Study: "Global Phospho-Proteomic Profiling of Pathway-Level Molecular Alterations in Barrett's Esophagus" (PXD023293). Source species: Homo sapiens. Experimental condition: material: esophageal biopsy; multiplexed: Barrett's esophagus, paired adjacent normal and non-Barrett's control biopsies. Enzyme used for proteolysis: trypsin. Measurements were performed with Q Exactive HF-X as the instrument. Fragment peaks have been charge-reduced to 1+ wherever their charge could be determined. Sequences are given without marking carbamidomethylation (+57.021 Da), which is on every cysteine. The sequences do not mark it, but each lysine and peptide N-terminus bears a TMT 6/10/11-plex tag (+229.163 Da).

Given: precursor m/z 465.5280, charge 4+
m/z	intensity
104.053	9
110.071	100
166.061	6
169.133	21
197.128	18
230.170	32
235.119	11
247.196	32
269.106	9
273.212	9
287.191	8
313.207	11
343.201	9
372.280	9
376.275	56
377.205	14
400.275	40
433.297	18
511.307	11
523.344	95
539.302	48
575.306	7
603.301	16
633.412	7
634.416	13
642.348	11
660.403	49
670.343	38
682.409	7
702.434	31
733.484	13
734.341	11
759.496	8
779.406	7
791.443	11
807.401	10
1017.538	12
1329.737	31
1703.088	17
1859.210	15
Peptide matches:
* GLPAGGIQPHPQTK - moderate, 80%
Neutral mass: 1858.083 Da
Peak labels: 376.275 y1+ | 702.434 y4+ | 287.191 b1+ | 400.275 b2+ | 682.409 b6+ | 372.280 a2+ | 110.071 Imm-H | 230.170 tag ion